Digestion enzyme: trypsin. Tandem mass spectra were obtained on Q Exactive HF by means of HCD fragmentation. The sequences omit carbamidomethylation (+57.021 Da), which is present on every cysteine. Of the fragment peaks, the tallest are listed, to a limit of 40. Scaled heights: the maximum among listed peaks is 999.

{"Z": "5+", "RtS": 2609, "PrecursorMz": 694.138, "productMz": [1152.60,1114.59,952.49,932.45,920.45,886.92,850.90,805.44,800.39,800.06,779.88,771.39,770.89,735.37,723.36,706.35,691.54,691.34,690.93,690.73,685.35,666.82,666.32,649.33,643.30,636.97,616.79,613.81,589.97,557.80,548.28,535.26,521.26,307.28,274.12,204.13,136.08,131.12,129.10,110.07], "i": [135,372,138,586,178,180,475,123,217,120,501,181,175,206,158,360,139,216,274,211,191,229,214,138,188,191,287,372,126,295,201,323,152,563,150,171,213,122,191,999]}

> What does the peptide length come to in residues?
Residues: 30.

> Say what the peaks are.
y2: 204.13
y6: 649.33
y7: 805.44
y8: 952.49
y10: 1152.60
y13++: 735.37
y14++: 770.89
y15++: 850.90
y17+++: 636.97
y21+++: 800.06
b4: 548.28
b6: 706.35
b8: 932.45
b9++: 535.26
b10++: 616.79
b11++: 666.32
b13++: 779.88
y1-H2O: 129.10
prec-NH3^5: 690.73
immonium H: 110.07
immonium Y: 136.08
b11++ isotope: 666.82
prec-NH3^5 isotope: 690.93
y14++ isotope: 771.39
y21+++ isotope: 800.39

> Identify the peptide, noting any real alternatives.
  YRLDGTPEHYVINHACATSETVFRPYGQGK (firm)

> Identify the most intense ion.
That's immonium H at m/z 110.07, in other words the immonium ion of histidine.

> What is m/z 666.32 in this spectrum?
m/z 666.32 = b11++; the first 11 residues (YRLDGTPEHYV), charge 2+.